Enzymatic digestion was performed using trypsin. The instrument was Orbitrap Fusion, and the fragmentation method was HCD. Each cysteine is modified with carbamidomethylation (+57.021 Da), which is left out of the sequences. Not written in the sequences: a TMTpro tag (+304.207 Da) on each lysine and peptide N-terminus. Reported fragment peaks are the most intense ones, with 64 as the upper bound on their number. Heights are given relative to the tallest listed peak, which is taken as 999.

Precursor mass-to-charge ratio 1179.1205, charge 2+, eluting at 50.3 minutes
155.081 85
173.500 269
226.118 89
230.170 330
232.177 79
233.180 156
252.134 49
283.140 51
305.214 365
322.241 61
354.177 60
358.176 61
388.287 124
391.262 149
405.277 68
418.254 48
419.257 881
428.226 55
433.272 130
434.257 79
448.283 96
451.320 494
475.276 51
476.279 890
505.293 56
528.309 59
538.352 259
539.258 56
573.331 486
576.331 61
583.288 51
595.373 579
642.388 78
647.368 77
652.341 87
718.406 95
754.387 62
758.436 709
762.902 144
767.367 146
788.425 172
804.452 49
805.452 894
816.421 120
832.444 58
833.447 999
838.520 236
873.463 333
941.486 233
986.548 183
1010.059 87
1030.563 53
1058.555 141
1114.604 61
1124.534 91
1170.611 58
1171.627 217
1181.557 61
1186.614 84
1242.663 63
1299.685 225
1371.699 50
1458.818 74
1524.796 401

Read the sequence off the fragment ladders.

The precursor has m/z 1179.1205 and charge 2+, which gives a neutral mass of 2356.226 Da.

Beginning at water plus a proton (19.018), read the y ions from the C-terminus:
y1 451.320: +432.302 = K(+304.21)
y2 538.352: +87.032 = S
y3 595.373: +57.021 = G
y4 758.436: +163.063 = Y
y5 873.463: +115.027 = D
y6 986.548: +113.085 = L/I
y7 1114.604: +128.056 = Q
y8 1171.627: +57.023 = G
y9 1242.663: +71.036 = A
y10 1299.685: +57.022 = G
y12 1524.796: +225.111 = perhaps P + Q (order unknown)
The gap from the last y ion to the whole peptide (MH+) is 832.44, which corresponds to a gap of unknown composition

Series: b; read from: N-terminus; start: a proton (1.007):
b1 419.257: +418.250 = N with the terminal +304.21
b2 476.279: +57.022 = G
b3 573.331: +97.052 = P
b5 833.447: +260.116 = perhaps L/I + M(+15.99), or P + Y (order unknown)
b7 1058.555: +225.108 = perhaps P + Q (order unknown)
b 1186.614: +128.059 = perhaps Q, or A + G (order unknown)
b 1371.699: +185.085 = perhaps A + N, or G + Q (order unknown)

Partial sequence: NGP<gap 260.116><gap 225.108>GAGQLDYGSK. Leu and Ile weigh the same, so both are written L.

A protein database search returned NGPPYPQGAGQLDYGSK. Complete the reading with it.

260.116 = PY (calculated 260.116)
225.108 = PQ (calculated 225.111)
Peptide mass: 2356.231 Da (calculated).

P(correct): 99%
Fragment assignments: int. GP = 155.081; int. PQ = 226.118; int. GPP = 252.134; int. PQG = 283.140; whole tag = 305.214; int. PQGA = 354.177; int. PPY = 358.176; a1 = 391.262; b1 = 419.257; a2 = 448.283; y1 = 451.320; b2 = 476.279; y2 = 538.352; int. PQGAGQ = 539.258; b3 = 573.331; int. PPYPQ = 583.288; y3 = 595.373; y12-17(2+) = 754.387; y4 = 758.436; y12(2+) = 762.902; a5 = 805.452; b5-17 = 816.421; b5 = 833.447; y5 = 873.463; y15(2+) = 941.486; y6 = 986.548; a7 = 1030.563; b7 = 1058.555; y7 = 1114.604; precursor-17(2+) = 1170.611; y8 = 1171.627; b9 = 1186.614; y9 = 1242.663; y10 = 1299.685; b11 = 1371.699; y12 = 1524.796